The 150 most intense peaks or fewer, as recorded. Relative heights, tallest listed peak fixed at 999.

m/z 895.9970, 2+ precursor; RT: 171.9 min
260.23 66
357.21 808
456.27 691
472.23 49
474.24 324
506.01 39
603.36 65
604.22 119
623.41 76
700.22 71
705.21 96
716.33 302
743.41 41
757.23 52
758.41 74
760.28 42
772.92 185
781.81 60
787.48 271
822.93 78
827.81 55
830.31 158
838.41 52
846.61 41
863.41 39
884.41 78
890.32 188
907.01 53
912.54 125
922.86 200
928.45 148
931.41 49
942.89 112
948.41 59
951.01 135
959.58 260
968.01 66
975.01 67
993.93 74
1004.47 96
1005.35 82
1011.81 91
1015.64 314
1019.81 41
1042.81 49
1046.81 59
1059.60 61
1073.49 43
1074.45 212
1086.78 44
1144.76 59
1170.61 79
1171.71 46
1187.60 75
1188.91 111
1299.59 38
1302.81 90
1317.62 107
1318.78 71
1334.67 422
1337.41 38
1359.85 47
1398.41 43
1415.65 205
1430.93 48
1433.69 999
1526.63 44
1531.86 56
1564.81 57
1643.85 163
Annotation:
y2 +LK 260.23
y4 +TI 474.24
y5 +E 603.36
y6 +I 716.33
y7 +A 787.48
y9 +DI 1015.64
y10 +A 1086.78
y11 +T 1187.60
y12 +D 1302.81
y13 +G 1359.85
y15^2 +NA 772.92
y16^2 +F 846.61
b6 604.22
b7 +T 705.21
b10 +ADI 1004.47
b13 +AIE 1317.62
b15 +TI 1531.86
y4-H2O 456.27
b5-NH3 472.23
b8-H2O 758.41
b13-H2O 1299.59
a9 863.41
b13 isotope 1318.78
Peptide candidates:
  VFNAGDTADIAIETILK, 0.99
Modified residues: none; Explained intensity: 35%; Bonds covered: 12 of 16; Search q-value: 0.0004; Protein's organism: Desulfococcus multivorans; Observed mass: 1789.979 Da; Residues the ladder does not order: N3-A4, D9-I10, T14-I15, L16-K17

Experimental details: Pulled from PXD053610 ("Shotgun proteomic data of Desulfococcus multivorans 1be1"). The sample was obtained from Desulfococcus multivorans DSM 2059. The sample: strain: 1be1 (DSM 2059); material: cells; extract: whole-cell lysate, tryptic digest (soluble proteins, shotgun). Digestion: trypsin. The mass spectrometer used for acquisition was Bruker Daltonics amaZon series. Expect fragment mass errors of up to 0.5 m/z.